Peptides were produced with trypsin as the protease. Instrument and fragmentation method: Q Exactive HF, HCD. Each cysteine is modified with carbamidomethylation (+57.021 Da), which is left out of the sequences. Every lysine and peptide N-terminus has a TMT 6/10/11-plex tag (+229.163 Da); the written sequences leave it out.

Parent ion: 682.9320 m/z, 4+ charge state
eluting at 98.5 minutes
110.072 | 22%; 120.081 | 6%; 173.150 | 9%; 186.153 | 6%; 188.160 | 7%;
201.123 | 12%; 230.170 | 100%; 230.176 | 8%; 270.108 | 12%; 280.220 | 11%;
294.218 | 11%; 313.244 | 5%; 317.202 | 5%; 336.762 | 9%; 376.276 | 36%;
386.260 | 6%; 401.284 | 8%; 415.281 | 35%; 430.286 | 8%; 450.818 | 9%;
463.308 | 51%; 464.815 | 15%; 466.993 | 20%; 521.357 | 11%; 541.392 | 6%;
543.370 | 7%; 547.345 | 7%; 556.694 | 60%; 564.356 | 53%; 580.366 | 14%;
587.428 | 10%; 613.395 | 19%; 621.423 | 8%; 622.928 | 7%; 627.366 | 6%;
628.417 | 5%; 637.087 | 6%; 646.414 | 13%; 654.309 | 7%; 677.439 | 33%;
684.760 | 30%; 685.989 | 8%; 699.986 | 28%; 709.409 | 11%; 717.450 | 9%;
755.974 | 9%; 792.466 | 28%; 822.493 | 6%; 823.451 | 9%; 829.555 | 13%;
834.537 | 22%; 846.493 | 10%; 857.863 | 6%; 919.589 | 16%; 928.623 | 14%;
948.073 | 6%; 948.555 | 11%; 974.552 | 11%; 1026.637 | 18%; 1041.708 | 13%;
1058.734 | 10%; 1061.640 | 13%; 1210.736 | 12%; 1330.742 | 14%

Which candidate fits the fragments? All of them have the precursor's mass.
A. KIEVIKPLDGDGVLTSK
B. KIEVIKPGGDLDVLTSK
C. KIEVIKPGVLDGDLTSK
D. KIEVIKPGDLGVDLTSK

The answer is KIEVIKPGDLGVDLTSK, option D. Matched b and y ions per candidate: 18 for A, 19 for B, 19 for C and 25 for D.

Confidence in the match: secure, 99%
Peak assignments: 376.276 y1, 463.308 y2, 564.356 y3, 677.439 y4, 792.466 y5, 948.555 y7, 1061.640 y8, 1330.742 y11, 587.428 b1, 294.218 b1^2, 829.555 b3, 415.281 b3^2, 928.623 b4, 464.815 b4^2, 1041.708 b5, 521.357 b5^2, 699.986 b6^2, 466.993 b6^3, 834.537 b9^2, 556.694 b9^3, 919.589 b11^2, 613.395 b11^3, 646.414 b12^3, 1026.637 b13^2, 684.760 b13^3, 270.108 internal PGD, 627.366 internal KPGD, 230.170 intact tag